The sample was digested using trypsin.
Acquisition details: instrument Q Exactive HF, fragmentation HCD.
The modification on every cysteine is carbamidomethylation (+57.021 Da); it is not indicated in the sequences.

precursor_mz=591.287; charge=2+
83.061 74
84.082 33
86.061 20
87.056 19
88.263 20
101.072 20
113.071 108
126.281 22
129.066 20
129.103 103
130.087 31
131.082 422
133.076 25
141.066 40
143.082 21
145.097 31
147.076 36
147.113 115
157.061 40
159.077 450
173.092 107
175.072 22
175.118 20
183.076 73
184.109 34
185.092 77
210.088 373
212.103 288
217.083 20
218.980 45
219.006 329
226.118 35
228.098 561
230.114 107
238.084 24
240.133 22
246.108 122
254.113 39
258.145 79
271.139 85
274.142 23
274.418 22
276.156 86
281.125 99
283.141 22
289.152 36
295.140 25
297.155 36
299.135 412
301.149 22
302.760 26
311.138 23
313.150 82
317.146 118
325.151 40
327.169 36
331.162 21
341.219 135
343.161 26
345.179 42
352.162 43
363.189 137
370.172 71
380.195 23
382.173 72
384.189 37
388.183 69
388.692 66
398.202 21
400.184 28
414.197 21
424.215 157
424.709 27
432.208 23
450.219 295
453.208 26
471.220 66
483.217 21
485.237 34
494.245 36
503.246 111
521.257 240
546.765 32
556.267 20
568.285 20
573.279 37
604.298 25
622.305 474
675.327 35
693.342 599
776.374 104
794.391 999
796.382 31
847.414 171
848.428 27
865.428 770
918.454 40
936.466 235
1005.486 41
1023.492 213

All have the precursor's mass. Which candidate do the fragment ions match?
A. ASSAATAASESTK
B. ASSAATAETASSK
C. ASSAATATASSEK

Candidate C.

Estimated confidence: 99%
Assigned peaks:
* 147.113 = y1
* 276.156 = y2
* 363.189 = y3
* 450.219 = y4
* 521.257 = y5
* 622.305 = y6
* 693.342 = y7
* 794.391 = y8
* 865.428 = y9
* 936.466 = y10
* 1023.492 = y11
* 159.077 = b2
* 246.108 = b3
* 317.146 = b4
* 388.183 = b5
* 129.103 = y1-H2O
* 130.087 = y1-NH3
* 258.145 = y2-H2O
* 345.179 = y3-H2O
* 432.208 = y4-H2O
* 503.246 = y5-H2O
* 604.298 = y6-H2O
* 675.327 = y7-H2O
* 776.374 = y8-H2O
* 388.692 = y8-H2O²⁺
* 847.414 = y9-H2O
* 424.215 = y9-H2O²⁺
* 918.454 = y10-H2O
* 1005.486 = y11-H2O
* 546.765 = y12-H2O²⁺
* 141.066 = b2-H2O
* 228.098 = b3-H2O
* 299.135 = b4-H2O
* 370.172 = b5-H2O
* 471.220 = b6-H2O
* 131.082 = a2
* 289.152 = a4
* 143.082 = int. AA
* 145.097 = int. AT-CO
* 147.076 = int. SS-CO
* 157.061 = int. SS-H2O
* 173.092 = int. AT
* 175.072 = int. SS
* 212.103 = int. SAA-H2O
* 217.083 = int. SE
* 230.114 = int. SAA
* 274.142 = int. TAT
* 331.162 = int. SAAT
* 84.082 = imm K-NH3